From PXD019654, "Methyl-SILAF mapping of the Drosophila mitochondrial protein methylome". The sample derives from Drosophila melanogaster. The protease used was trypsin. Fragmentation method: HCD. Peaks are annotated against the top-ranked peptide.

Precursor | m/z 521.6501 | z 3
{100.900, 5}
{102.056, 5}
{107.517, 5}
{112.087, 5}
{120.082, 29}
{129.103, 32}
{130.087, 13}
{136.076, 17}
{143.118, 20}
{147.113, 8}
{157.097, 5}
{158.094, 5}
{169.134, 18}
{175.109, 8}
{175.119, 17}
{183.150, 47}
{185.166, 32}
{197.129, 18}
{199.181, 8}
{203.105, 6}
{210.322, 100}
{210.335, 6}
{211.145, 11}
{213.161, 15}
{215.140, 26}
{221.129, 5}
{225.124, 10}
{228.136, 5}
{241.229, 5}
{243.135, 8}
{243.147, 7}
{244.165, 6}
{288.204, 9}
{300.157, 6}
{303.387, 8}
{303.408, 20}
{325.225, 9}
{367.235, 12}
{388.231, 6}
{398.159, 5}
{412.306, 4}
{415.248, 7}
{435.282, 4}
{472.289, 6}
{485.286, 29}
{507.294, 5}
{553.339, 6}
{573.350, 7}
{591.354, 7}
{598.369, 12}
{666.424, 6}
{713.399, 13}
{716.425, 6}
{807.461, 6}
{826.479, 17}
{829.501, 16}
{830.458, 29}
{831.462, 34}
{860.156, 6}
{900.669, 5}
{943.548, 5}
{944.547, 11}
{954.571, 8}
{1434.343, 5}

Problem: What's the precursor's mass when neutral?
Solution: 1561.928 Da, calculated as (m/z − 1.00728) × 3.

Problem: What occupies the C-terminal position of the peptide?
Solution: Arginine, written R.

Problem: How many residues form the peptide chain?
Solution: Length: 15 residues.

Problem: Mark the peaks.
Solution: y1 +R 175.119 | y4 +GVG 388.231 | y5 +P 485.286 | y5^2 243.147 | y6 +L 598.369 | y7 +D 713.399 | y8 +L 826.479 | y9 +K 954.571 | b2 +EL 243.135 | b3 +G 300.157 | y1-NH3 158.094 | b2-H2O 225.124 | b6-H2O 591.354 | a1 102.056 | a2 215.140 | int. PVK 325.225 | int. GIPV 367.235 | int. PVKLD 553.339 | int. PVKLDL 666.424 | Imm-R-NH3 112.087

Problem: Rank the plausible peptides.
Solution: ELGIPVKLDLPGVGR
Estimated confidence: very strong